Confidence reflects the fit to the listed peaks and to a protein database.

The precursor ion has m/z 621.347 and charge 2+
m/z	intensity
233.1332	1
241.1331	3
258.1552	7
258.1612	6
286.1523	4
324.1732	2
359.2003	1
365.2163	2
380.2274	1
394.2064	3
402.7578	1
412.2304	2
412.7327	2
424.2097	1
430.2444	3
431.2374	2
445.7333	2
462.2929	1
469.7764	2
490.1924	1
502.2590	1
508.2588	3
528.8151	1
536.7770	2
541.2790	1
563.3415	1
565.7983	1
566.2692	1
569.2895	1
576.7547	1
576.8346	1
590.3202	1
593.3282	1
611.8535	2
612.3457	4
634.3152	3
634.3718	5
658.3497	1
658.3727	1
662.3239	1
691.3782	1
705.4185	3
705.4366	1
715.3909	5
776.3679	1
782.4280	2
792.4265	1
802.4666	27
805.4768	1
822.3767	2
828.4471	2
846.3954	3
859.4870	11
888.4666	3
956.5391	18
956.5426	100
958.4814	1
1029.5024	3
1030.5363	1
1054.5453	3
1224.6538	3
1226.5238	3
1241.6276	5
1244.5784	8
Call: WVPGPAATTTLK
Conf.: almost certain
Modified residues: none
Chemical formula: C58H92N14O16
Theoretical neutral mass: 1240.6816 Da
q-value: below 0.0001
From protein: M28 Zn-Peptidase (CCNA_00933, A0A0H3C4Z2)
Precursor neutral mass: 1240.679 Da
Order not fixed by the main ion series: W1-V2, T9-K12
Annotated peaks:
a2	258.1612
b2	286.1523
int PGPAA	394.2064
y9++	430.2444
y4	462.2929
y10-H2O++	469.7764
y5	563.3415
b6-H2O	590.3202
p-H2O++	612.3457
y6	634.3718
y7	705.4185
y8	802.4666
y9	859.4870
y10	956.5426

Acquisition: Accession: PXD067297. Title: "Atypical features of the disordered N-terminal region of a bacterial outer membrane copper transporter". The analysed material came from Caulobacter vibrioides NA1000. Sample conditions: strain: NA1000; medium: PYE. Cleavage enzyme: trypsin. MS/MS acquired on timsTOF Pro.